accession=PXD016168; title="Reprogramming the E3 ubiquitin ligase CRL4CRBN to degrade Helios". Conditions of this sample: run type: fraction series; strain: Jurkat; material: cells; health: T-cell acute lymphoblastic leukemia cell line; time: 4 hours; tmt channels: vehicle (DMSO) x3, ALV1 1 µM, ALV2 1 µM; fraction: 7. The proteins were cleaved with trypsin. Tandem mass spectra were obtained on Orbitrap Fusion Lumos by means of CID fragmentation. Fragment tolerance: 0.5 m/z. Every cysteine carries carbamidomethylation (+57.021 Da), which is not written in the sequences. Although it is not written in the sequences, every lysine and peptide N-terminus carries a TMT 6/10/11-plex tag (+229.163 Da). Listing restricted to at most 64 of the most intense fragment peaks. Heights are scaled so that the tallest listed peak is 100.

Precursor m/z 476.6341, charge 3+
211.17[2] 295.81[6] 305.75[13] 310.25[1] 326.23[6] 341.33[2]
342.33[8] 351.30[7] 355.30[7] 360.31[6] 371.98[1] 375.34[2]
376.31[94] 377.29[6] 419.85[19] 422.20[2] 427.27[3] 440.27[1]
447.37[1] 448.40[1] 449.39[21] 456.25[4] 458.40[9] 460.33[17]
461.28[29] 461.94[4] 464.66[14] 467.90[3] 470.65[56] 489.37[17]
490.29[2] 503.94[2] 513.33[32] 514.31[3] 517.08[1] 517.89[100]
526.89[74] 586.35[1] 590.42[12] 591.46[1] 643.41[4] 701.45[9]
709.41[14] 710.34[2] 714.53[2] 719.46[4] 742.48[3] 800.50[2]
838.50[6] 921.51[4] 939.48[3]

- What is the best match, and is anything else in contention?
  SPVPVETLK, probability 0.99

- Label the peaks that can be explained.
  y3 2+ 295.81, b4 2+ 305.75, y4-H2O 2+ 351.30, b5 2+ 355.30, y4 2+ 360.31, y1 376.31, y1 isotope 377.29, b6 2+ 419.85, y6-H2O 2+ 449.39, y6 2+ 458.40, b7-H2O 2+ 461.28, y2 489.37, y2 isotope 490.29, b3 513.33, b3 isotope 514.31, b8-H2O 2+ 517.89, b8 2+ 526.89, y3 590.42, y3 isotope 591.46, y4-H2O 701.45, b5 709.41, b5 isotope 710.34, y4 719.46, b6 838.50, b7-H2O 921.51, b7 939.48

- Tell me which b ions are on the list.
  b3, b4, b5, b6, b7 and b8.

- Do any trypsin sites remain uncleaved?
  Zero.

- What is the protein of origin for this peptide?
  Leucine-rich repeat flightless-interacting protein 1 (LRRFIP1, Q32MZ4), residues 581 to 589.

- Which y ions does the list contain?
  y1, y2, y3, y4 and y6.